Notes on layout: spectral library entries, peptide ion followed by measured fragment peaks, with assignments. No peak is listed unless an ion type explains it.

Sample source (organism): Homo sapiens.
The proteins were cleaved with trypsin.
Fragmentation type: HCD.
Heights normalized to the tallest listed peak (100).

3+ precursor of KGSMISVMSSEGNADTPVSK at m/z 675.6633
129.104 50 = y1-18; 147.114 18 = y1; 217.083 10 = SE internal; 234.147 41 = y2
430.269 100 = y4; 517.284 17 = b5; 531.318 56 = y5; 586.305 12 = b6-18
604.318 18 = b6; 646.346 58 = y6; 685.376 14 = b7-18; 690.326 17 = b14(2+)
703.384 95 = b7; 717.383 45 = y7; 831.433 29 = y8; 834.428 60 = b8
888.448 81 = y9; 903.451 13 = b9-18; 921.459 12 = b9
P(correct): 0.99

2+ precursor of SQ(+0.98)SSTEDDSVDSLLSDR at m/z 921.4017
175.120 28 = y1; 189.087 12 = a2; 199.072 9 = b2-18; 217.083 31 = b2
286.103 8 = b3-18; 290.146 19 = y2; 304.114 14 = b3; 373.137 10 = b4-18
377.180 100 = y3; 474.185 9 = b5-18; 490.264 66 = y4; 603.232 7 = b6-18
603.351 22 = y5; 690.380 38 = y6; 736.266 7 = b7; 805.407 73 = y7
851.293 8 = b8; 904.478 24 = y8; 991.509 31 = y9; 1019.391 6 = b10-18
1106.540 27 = y10; 1221.563 42 = y11; 1350.614 16 = y12; 1451.664 12 = y13
1538.694 6 = y14; 1625.711 5 = y15
P(correct): 0.99

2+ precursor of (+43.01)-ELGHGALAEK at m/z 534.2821
102.055 41 = imm(E); 110.072 71 = imm(H); 129.102 86 = y1-18; 130.086 69 = y1-17
145.061 38 = a1; 147.113 91 = y1; 173.056 100 = b1; 195.088 15 = GH internal
258.145 40 = a2; 276.156 23 = y2; 286.140 20 = b2; 347.192 26 = y3
363.201 63 = y7(2+); 391.711 41 = y8(2+); 448.254 43 = y9(2+); 480.221 19 = b4
525.759 27 = precursor-17(2+); 588.335 72 = y6; 608.277 21 = b6; 721.365 23 = b7
725.394 37 = y7; 782.414 62 = y8; 792.403 17 = b8
P(correct): 0.99

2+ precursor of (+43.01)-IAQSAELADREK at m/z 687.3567
101.071 28 = imm(Q); 129.102 100 = a1; 147.113 18 = y1; 157.097 57 = b1
200.103 23 = AQ internal; 228.135 34 = b2; 432.257 29 = y3; 496.252 20 = b5-18
547.283 20 = y4; 565.279 30 = y10-17(2+); 573.790 22 = y10(2+); 609.309 64 = y11(2+)
618.318 35 = y5; 678.343 22 = precursor-18(2+); 678.843 27 = precursor-17(2+); 731.405 33 = y6
860.447 40 = y7; 931.489 52 = y8; 1018.515 92 = y9; 1146.575 29 = y10
P(correct): 0.99